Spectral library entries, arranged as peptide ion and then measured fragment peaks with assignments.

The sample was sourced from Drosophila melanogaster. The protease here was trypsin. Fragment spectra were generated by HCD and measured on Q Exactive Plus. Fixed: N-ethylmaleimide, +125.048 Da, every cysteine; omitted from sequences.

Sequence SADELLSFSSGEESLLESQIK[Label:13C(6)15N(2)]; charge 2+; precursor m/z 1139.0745
243.1344 / 7 [internal EL]
245.0771 / 12 [internal DE]
268.2113 / 10 [y2]
274.1036 / 14 [b3]
358.1611 / 26 [internal DEL]
385.1358 / 16 [b4-H2O]
403.1464 / 29 [b4]
471.2089 / 6
483.3022 / 39 [y4]
488.2355 / 15 [a5]
498.2200 / 30 [b5-H2O]
516.2308 / 47 [b5]
584.2926 / 7
585.2538 / 10
601.3198 / 9 [a6]
603.2628 / 6
611.3041 / 18 [b6-H2O]
612.3464 / 28 [y5]
619.2365 / 18
629.3151 / 26 [b6]
698.3361 / 13 [b7-H2O]
716.3478 / 14 [b7]
725.4293 / 24 [y6]
732.3199 / 20
838.5137 / 9 [y7]
845.4031 / 13 [b8-H2O]
863.4152 / 8 [b8]
925.5455 / 20 [y8]
932.4343 / 7 [b9-H2O]
950.4481 / 6 [b9]
1054.5881 / 16 [y9]
1183.6329 / 10 [y10]
1240.6536 / 38 [y11]
1327.6860 / 45 [y12]
1414.7168 / 94 [y13]
1561.7854 / 52 [y14]
1630.8055 / 9 [y15-H2O]
1647.8162 / 6
1648.8177 / 100 [y15]
1761.9021 / 38 [y16]
Assignment confidence: 0.90